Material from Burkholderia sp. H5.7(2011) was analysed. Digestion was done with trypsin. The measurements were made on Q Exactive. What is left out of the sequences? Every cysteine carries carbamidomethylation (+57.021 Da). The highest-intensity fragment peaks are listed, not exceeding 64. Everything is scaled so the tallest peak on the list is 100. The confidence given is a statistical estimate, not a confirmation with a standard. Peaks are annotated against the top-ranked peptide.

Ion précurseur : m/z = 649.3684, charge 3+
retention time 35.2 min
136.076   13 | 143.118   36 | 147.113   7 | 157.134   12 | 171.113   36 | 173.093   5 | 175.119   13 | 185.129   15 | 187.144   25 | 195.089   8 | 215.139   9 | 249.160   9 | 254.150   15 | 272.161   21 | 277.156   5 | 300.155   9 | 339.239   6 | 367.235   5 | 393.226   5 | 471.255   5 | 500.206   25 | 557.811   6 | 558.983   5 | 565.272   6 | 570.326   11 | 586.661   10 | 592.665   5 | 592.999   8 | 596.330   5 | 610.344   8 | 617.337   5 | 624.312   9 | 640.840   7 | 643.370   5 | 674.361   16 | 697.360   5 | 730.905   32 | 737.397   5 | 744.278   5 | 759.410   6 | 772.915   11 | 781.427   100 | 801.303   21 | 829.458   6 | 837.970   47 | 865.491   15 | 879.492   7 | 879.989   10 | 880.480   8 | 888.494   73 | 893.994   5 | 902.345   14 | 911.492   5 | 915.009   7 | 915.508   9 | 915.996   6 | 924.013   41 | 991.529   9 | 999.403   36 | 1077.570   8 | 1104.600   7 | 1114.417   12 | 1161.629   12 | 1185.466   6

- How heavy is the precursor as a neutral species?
  M = (m/z − 1.00728) × 3 = 1945.083 Da.

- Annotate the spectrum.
    175.119 y1
  624.312 y5
  737.397 y6
  865.491 y7
  1077.570 y9
  617.337 y10++
  674.361 y11++
  730.905 y12++
  781.427 y13++
  837.970 y14++
  558.983 y14+++
  888.494 y15++
  592.665 y15+++
  924.013 y16++
  171.113 b2
  272.161 b3
  772.915 y13-NH3++
  829.458 y14-NH3++
  879.492 y15-H2O++
  879.989 y15-NH3++
  915.009 y16-H2O++
  254.150 b3-H2O
  367.235 b4-H2O
  143.118 a2
  643.370 precursor-H2O+++
  173.093 internal AT
  187.144 internal TI-CO
  215.139 internal TI
  471.255 internal DKLN
  592.999 y15+++ 13C
  915.508 y16-H2O++ 13C

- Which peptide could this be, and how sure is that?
  1) VATITLNRPDKLNSFTR | 99%